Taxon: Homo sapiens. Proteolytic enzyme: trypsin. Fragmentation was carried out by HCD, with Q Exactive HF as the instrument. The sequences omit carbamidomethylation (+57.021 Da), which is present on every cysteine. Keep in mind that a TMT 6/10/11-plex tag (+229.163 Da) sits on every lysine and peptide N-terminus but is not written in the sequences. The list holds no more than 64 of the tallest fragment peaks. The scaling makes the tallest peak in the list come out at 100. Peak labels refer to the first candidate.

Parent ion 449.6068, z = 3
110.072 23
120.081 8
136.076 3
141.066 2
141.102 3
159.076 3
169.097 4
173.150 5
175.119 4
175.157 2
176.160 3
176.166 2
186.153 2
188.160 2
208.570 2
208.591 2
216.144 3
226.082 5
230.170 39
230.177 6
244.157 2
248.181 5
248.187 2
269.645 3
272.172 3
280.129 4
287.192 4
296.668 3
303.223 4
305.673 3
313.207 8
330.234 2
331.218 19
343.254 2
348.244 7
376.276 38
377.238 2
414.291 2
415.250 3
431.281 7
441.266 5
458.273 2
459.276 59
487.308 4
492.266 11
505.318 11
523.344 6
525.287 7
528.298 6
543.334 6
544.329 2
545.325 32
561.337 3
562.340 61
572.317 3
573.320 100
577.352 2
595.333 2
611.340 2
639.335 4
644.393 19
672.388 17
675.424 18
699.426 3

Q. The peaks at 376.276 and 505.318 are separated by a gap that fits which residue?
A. The difference is 129.042, which corresponds to glutamate (E), residue mass 129.043.

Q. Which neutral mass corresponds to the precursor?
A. M = (m/z − 1.00728) × 3 = 1345.799 Da.

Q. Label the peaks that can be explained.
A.
376.276 y(1)
505.318 y(2)
562.340 y(3)
675.424 y(4)
331.218 b(1)
459.276 b(2)
573.320 b(3)
672.388 b(4)
487.308 y(2)-H2O
244.157 y(2)-H2O++
544.329 y(3)-H2O
441.266 b(2)-H2O
303.223 a(1)
431.281 a(2)
545.325 a(3)
644.393 a(4)
230.170 intact tag

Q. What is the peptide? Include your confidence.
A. TQNVLGEK
Match probability: 0.99